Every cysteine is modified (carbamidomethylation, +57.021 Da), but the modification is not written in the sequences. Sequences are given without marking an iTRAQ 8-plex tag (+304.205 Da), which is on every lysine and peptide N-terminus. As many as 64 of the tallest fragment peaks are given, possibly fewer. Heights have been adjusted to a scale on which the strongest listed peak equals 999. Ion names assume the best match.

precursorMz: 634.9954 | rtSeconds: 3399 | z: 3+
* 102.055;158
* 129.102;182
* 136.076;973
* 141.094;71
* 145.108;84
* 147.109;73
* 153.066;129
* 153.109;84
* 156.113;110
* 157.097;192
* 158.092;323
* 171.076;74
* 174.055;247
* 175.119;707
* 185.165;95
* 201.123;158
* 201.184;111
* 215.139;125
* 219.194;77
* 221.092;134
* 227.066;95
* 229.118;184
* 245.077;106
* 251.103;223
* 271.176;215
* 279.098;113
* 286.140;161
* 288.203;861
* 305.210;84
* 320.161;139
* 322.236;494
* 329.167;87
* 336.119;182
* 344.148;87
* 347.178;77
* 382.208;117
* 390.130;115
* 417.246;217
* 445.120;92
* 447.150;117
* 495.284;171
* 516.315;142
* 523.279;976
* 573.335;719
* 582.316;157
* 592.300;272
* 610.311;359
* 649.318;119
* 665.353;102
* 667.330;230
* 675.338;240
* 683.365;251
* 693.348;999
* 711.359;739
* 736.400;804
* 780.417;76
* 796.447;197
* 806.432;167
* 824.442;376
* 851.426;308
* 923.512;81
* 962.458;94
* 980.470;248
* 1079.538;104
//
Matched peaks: 102.055 = E immonium, 129.102 = GV-CO internal, 136.076 = Y immonium, 157.097 = GV internal, 158.092 = y(1)-NH3, 175.119 = y(1), 201.123 = VE-CO internal, 215.139 = TL internal, 221.092 = YG internal, 227.066 = ED-H2O internal, 229.118 = VE internal, 245.077 = ED internal, 251.103 = DY-CO internal, 271.176 = y(2)-NH3, 279.098 = DY internal, 286.140 = GVE internal, 288.203 = y(2), 305.210 = whole tag, 320.161 = YGV internal, 336.119 = DYG internal, 344.148 = VED internal, 417.246 = y(3), 495.284 = a(1), 516.315 = y(4), 523.279 = b(1), 573.335 = y(5), 582.316 = a(2), 592.300 = b(2)-H2O, 610.311 = b(2), 683.365 = a(3), 693.348 = b(3)-H2O, 711.359 = b(3), 736.400 = y(6), 796.447 = a(4), 806.432 = b(4)-H2O, 824.442 = b(4), 851.426 = y(7), 923.512 = b(5), 962.458 = y(8)-H2O, 980.470 = y(8), 1079.538 = y(9)
Sequence: W(diox)STLVEDYGVELR (highly likely, 90%)
Modified residues: dioxidation on W1
Formula: C78[13C]7H131N20[15N]O28
Mass error: -1.8 ppm
Cleavages seen: 12 of 12
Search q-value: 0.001
Neutral mass: 1901.964 Da

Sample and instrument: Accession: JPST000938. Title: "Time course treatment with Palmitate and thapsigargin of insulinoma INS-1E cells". The sample is from Rattus rattus. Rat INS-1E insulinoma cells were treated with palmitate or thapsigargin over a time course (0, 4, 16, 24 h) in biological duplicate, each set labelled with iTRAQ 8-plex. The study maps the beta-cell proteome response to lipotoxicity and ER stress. Experimental condition: material: INS-1E insulinoma cells; strain: INS-1E. The protease used was trypsin. For these measurements the instrument was LTQ Orbitrap Velos and fragmentation was done by HCD.